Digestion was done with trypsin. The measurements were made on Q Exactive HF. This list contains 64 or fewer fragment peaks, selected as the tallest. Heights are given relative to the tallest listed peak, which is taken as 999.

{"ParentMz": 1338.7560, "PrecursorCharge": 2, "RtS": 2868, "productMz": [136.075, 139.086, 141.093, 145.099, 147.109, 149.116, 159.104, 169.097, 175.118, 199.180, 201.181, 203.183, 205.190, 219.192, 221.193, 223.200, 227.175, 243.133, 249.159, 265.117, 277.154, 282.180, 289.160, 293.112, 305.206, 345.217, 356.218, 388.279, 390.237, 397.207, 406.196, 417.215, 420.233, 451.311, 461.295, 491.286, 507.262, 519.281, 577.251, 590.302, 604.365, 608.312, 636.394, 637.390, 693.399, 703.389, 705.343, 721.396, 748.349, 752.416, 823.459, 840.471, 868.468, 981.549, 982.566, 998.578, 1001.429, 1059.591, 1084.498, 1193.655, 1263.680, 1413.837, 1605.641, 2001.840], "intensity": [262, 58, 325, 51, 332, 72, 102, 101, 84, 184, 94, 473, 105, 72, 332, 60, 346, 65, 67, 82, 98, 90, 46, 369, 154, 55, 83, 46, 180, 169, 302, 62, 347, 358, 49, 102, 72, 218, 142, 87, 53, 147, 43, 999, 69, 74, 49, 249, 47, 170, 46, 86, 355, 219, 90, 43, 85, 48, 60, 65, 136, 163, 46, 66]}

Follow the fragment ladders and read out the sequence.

The precursor at m/z 1338.7560, charge 2+, has a neutral mass of 2675.497 Da.

Starting from water plus a proton (19.018), the y series reads from the C-terminus:
y1 451.311: +432.293 = K(+304.21)
y2 637.390: +186.079 = W
y3 752.416: +115.026 = tentatively D
y4 823.459: +71.043 = A
y? 1263.680: +440.221 = an unresolved gap
The whole peptide (MH+) lies 1412.82 above the last y ion, matching an unresolved gap

Series: b; read from: N-terminus; start: a proton (1.007):
b1 420.233: +419.226 = D with the terminal +304.21
b2 507.262: +87.029 = S
b3 608.312: +101.050 = T
b4 721.396: +113.084 = L/I
b5 868.468: +147.072 = F
b6 981.549: +113.081 = L/I
b7 1413.837: +432.288 = K(+304.21)

Together the steps give [iTRAQ8plex]-DSTLFLK[iTRAQ8plex][440.221 Da]A[115.026 Da]WK[iTRAQ8plex], with each open stretch written as its mass. L stands for leucine or isoleucine, which have the same mass.

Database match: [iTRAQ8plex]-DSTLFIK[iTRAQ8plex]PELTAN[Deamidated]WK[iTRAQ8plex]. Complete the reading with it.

- PELT: calculated 440.227, observed 440.221
- N[Deamidated]: calculated 115.027, observed 115.026
Peptide mass: 2675.530 Da (calculated).

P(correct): 0.90
Matched peaks:
420.233 b1
451.311 y1
507.262 b2
590.302 b3-H2O
608.312 b3
637.390 y2
693.399 a4
703.389 b4-H2O
721.396 b4
752.416 y3
823.459 y4
840.471 a5
868.468 b5
981.549 b6
1263.680 y8
1413.837 b7